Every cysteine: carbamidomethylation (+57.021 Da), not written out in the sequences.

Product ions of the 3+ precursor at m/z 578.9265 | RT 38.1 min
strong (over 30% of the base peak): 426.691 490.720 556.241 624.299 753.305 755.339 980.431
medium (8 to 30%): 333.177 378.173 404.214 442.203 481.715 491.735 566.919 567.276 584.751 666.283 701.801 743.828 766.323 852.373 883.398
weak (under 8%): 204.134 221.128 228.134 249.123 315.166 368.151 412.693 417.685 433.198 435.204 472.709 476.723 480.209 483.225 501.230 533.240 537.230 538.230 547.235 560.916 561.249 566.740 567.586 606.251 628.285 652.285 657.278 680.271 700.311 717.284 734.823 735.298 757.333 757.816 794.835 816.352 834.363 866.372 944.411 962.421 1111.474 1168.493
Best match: FTSGSGSEVQMGYAEGK (confidence 99%)
Modifications: none
Monoisotopic mass: 1733.7567 Da
Bonds covered: 12 of 16
Order not shown by the fragments: F1-T2, G4-S5, S7-E8, G16-K17
Fragment ions:
204.134 y2
221.128 a2
228.134 int VQ
249.123 b2
315.166 y3-H2O
333.177 y3
378.173 y7 2+
404.214 y4
433.198 y8-H2O 2+
442.203 y8 2+
480.209 b5
483.225 y9-NH3 2+
491.735 y9 2+
537.230 b6
567.276 y5
606.251 b7-H2O
624.299 y6
628.285 y12 2+
700.311 y14 2+
734.823 y15-H2O 2+
735.298 b8-H2O
743.828 y15 2+
753.305 b8
755.339 y7
834.363 b9-H2O
852.373 b9
866.372 y8-NH3
883.398 y8
962.421 b10-H2O
980.431 b10
1111.474 b11
1168.493 b12

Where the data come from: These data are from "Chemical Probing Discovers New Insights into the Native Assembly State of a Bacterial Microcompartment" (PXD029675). Origin (species): Salmonella enterica subsp. enterica serovar Typhimurium str. LT2. Experimental condition: strain: LT2; treatment: DSSO cross-linker. The proteins were cleaved with trypsin. For these measurements the instrument was Orbitrap Fusion Lumos and fragmentation was done by CID.